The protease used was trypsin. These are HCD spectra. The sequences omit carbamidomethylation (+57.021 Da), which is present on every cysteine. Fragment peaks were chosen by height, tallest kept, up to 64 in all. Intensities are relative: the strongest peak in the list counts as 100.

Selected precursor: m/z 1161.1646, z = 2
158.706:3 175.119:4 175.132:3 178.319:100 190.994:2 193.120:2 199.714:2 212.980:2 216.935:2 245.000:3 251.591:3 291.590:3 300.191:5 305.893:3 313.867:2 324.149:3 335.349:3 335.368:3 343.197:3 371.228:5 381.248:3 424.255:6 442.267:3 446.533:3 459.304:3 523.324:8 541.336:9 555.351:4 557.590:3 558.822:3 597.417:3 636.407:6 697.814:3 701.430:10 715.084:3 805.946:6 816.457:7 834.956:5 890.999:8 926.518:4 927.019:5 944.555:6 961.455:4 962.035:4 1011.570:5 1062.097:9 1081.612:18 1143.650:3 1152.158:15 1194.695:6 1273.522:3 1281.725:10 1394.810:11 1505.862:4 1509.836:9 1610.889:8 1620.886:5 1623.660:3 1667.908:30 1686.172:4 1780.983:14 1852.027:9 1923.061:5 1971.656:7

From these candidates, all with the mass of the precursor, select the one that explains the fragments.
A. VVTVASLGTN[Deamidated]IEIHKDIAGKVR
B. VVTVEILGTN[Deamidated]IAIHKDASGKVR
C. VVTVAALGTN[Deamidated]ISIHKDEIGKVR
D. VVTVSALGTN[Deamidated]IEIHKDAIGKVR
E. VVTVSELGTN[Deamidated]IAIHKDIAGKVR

The answer is VVTVAALGTN[Deamidated]ISIHKDEIGKVR, option C. Match counts for b and y ions: 9 for A, 7 for B, 25 for C, 7 for D and 7 for E.

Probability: 99%
Fragment assignments: 175.119: y1; 300.191: b3; 343.197: internal TVAA; 371.228: internal VTVA; 381.248: b4-H2O; 459.304: y4; 523.324: b6-H2O; 541.336: b6; 636.407: b7-H2O; 701.430: y6; 805.946: y14²⁺; 816.457: y7; 890.999: y16²⁺; 926.518: y17²⁺; 927.019: y17²⁺ 13C; 944.555: y8; 962.035: y18²⁺; 1011.570: y19²⁺; 1062.097: y20²⁺; 1081.612: y9; 1152.158: precursor-H2O²⁺; 1194.695: y10; 1281.725: y11; 1394.810: y12; 1505.862: b15; 1509.836: y13; 1610.889: y14; 1620.886: b16; 1667.908: y15; 1780.983: y16; 1852.027: y17; 1923.061: y18